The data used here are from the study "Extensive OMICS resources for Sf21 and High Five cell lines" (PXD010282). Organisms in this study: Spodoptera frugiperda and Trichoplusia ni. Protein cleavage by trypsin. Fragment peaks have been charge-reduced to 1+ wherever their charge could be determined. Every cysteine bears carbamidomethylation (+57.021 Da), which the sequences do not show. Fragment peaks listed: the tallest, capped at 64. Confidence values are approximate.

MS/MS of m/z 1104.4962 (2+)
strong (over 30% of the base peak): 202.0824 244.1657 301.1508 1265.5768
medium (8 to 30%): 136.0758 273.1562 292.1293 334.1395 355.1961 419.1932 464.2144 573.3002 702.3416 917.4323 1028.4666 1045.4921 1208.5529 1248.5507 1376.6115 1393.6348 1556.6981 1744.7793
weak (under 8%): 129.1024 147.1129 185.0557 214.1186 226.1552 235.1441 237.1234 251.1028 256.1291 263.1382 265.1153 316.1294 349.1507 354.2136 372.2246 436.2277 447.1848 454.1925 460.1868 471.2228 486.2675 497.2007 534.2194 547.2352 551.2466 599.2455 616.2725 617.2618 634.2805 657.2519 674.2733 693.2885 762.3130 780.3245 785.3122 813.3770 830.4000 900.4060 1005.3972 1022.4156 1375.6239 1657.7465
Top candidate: SNVYSTYQGYQSQESNQPK - confident, 99%
Modifications: none
Formula: C94H138N26O36
Mass error: +0.5 ppm
Matched intensity: 84%
Bond coverage: 17 of 18
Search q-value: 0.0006
Protein match: 5'-3' exoribonuclease (LOC118275454, A0A9R0EP69)
Position in protein: 931-949
Measured neutral mass: 2206.978 Da
Residues the ladder does not order: S1-N2
Peak identities: 202.0824 b2 | 301.1508 b3 | 1265.5768 y11 | 244.1657 y2 | 917.4323 y8 | 136.0758 Y immonium | 573.3002 y5 | 1376.6115 y12-NH3 | 1045.4921 y9 | 702.3416 y6 | 1393.6348 y12 | 355.1961 y3-NH3 | 1556.6981 y13 | 464.2144 b4 | 1028.4666 y9-NH3 | 1744.7793 y15 | 1208.5529 y10 | 292.1293 internal-YQ | 1248.5507 y11-NH3 | 273.1562 a3 | 830.4000 y7 | 486.2675 y4 | 226.1552 y2-H2O | 354.2136 y3-H2O | 349.1507 internal-YQG | 634.2805 b6-H2O | 129.1024 y1-H2O | 185.0557 b2-NH3 | 1657.7465 y14 | 147.1129 y1 | 251.1028 internal-YS | 900.4060 y8-NH3 | 813.3770 y7-NH3 | 235.1441 internal-VY-CO | 263.1382 internal-VY | 447.1848 b4-NH3 | 1375.6239 y12-H2O | 534.2194 b5-NH3 | 372.2246 y3 | 551.2466 b5 | 214.1186 internal-NV